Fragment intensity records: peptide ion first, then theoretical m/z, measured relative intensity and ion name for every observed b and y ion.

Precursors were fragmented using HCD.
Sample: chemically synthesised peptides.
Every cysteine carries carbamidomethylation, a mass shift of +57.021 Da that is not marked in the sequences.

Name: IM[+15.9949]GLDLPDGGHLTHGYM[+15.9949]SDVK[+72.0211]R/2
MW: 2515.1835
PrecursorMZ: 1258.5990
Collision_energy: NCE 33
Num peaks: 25
175.12 624 y1
261.13 327 b2
318.15 314 b3
375.24 150 y2
431.23 101 b4
474.30 999 y3
546.26 470 b5
659.34 157 b6
676.36 267 y5
823.39 567 y14++
823.40 567 y6
871.42 102 b8
920.92 136 b17++
929.43 730 y16++
985.97 589 y17++
986.46 612 y7
1043.48 582 y8
1043.49 582 y18++
1122.52 123 b11
1128.54 184 y20++
1180.54 493 y9
1281.59 401 y10
1394.67 138 y11
1645.78 323 y14
1857.85 191 y16

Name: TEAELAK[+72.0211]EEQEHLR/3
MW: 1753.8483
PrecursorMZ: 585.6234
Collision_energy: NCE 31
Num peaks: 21
175.12 541 y1
231.10 999 b2
288.20 198 y2
302.13 190 b3
425.26 228 y3
431.18 107 b4
544.26 19 b5
554.30 414 y4
570.79 527 y8++
606.30 398 y9++
615.30 59 b6
662.85 327 y10++
682.36 248 y5
727.37 73 y11++
762.89 446 y12++
811.41 412 y6
815.41 17 b7
940.45 515 y7
1140.56 168 y8
1211.60 234 y9
1324.69 55 y10

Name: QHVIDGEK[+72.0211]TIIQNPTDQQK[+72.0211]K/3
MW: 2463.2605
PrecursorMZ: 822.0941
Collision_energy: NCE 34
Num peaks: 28
147.11 130 y1
266.12 137 b2
302.18 34 y4++
347.23 169 y2
365.19 161 b3
458.74 239 y7++
475.29 97 y3
478.28 60 b4
490.25 89 b8++
515.76 21 y8++
540.77 99 b9++
579.79 22 y9++
593.30 78 b5
603.35 170 y4
650.33 32 b6
718.37 197 y5
779.37 214 b7
819.42 135 y6
916.47 999 y7
979.48 184 b8
1030.52 473 y8
1080.53 224 b9
1158.57 280 y9
1159.58 143 b19++
1193.62 172 b10
1271.66 251 y10
1306.70 57 b11
1384.74 33 y11

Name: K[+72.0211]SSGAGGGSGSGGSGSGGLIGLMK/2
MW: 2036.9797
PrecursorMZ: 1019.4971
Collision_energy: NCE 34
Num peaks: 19
147.11 374 y1
278.15 392 y2
288.16 241 b2
375.19 204 b3
448.26 999 y4
561.34 334 y5
788.47 277 y8
818.36 127 b10
932.52 309 y10
1076.58 227 y12
1133.60 463 y13
1220.63 288 y14
1277.65 300 y15
1364.68 231 y16
1421.71 241 y17
1478.73 337 y18
1535.75 470 y19
1606.79 153 y20
1750.84 138 y22

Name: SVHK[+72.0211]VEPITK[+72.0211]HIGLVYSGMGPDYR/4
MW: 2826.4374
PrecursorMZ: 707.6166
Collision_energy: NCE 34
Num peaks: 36
175.12 108 y1
187.11 14 b2
275.63 181 y4++
304.15 115 y5++
324.17 199 b3
338.18 999 y2
369.67 38 y6++
376.70 33 b6++
398.18 12 y7++
425.23 56 b7++
453.21 120 y3
524.28 314 b4
524.29 314 b13+++
550.26 337 y4
607.28 948 y5
623.35 274 b5
649.36 27 b16+++
700.88 153 b11++
738.32 207 y6
752.39 298 b6
757.42 131 b12++
785.93 393 b13++
795.35 428 y7
842.48 494 b14++
849.45 23 b7
882.38 407 y8
892.01 358 b15++
962.53 46 b8
973.54 57 b16++
1017.06 13 b17++
1045.44 120 y9
1045.57 71 b18++
1063.58 25 b9
1263.69 89 b10
1314.61 14 y12
1400.75 22 b11

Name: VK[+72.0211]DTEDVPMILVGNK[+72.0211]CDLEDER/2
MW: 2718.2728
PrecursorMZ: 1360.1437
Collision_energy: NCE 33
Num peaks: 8
175.12 689 y1
300.19 970 b2
304.16 999 y2
415.22 414 b3
419.19 448 y3
661.32 518 y5
760.34 828 b6
859.40 290 b7

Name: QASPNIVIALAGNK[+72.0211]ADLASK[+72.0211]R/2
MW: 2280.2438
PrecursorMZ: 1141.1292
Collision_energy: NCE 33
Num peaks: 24
175.12 248 y1
200.10 142 b2
287.14 104 b3
375.24 53 y2
462.27 160 y3
498.23 83 b5
533.30 219 y4
611.31 86 b6
646.39 541 y5
710.38 155 b7
761.42 150 y6
823.47 74 b8
832.45 253 y7
894.50 61 b9
1032.57 75 y8
1146.61 187 y9
1203.63 942 y10
1274.67 964 y11
1387.75 638 y12
1458.79 999 y13
1571.88 814 y14
1670.94 537 y15
1784.03 44 y16
1995.12 85 y18

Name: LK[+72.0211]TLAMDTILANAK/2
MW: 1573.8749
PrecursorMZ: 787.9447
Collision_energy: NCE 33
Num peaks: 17
147.11 214 y1
218.15 130 y2
314.21 904 b2
332.19 265 y3
403.23 460 y4
415.26 635 b3
516.31 432 y5
599.38 54 b5
629.40 71 y6
730.45 283 y7
845.47 245 y8
976.51 497 y9
1047.55 758 y10
1160.63 464 y11
1243.70 40 b11
1261.68 999 y12
1461.80 33 y13

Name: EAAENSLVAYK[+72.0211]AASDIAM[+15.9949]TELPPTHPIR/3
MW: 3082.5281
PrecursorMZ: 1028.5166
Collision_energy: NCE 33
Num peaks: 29
175.12 230 y1
201.09 172 b2
272.12 64 b3
288.20 90 y2
385.26 195 y3
401.17 36 b4
409.24 91 y7++
522.31 84 y4
602.24 41 b6
720.42 120 y6
746.40 29 y13++
817.47 999 y7
847.43 30 y15++
882.95 31 y16++
918.47 41 y17++
930.55 151 y8
1018.53 30 y18++
1059.59 98 y9
1100.06 58 y19++
1135.58 110 y20++
1160.64 139 y10
1185.11 66 y21++
1307.68 73 y11
1378.71 163 y12
1491.80 63 y13
1606.83 43 y14
1693.86 44 y15
1764.89 39 y16
1835.93 44 y17

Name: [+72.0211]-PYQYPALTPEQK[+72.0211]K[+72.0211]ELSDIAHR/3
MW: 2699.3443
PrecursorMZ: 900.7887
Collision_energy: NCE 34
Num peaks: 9
175.12 950 y1
312.18 428 y2
383.21 535 y3
496.30 828 y4
611.33 392 y5
698.36 999 y6
811.44 896 y7
940.48 96 y8
1468.78 110 y11

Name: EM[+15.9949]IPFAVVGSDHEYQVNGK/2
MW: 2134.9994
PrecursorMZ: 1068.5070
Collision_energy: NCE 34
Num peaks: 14
147.11 100 y1
204.13 252 y2
277.09 999 b2
318.18 351 y3
390.17 217 b3
708.37 215 y6
873.93 185 y16++
974.47 277 y8
1176.53 205 y10
1233.55 530 y11
1332.62 473 y12
1431.69 178 y13
1502.72 133 y14
1746.84 271 y16

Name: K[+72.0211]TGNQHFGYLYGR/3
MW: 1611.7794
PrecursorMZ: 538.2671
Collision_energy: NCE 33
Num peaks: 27
175.12 184 y1
232.14 113 y2
237.12 7 b4++
302.17 104 b2
359.19 30 b3
369.68 104 b6++
395.20 205 y3
443.21 13 b7++
471.73 19 b8++
473.24 30 b4
506.75 233 y8++
508.29 224 y4
553.26 27 b9++
570.78 26 y9++
601.29 142 b5
609.80 9 b10++
627.80 54 y10++
656.32 370 y11++
671.35 179 y5
706.84 474 y12++
728.37 999 y6
738.35 84 b6
875.44 987 y7
885.42 47 b7
1012.50 355 y8
1105.51 16 b9
1140.56 34 y9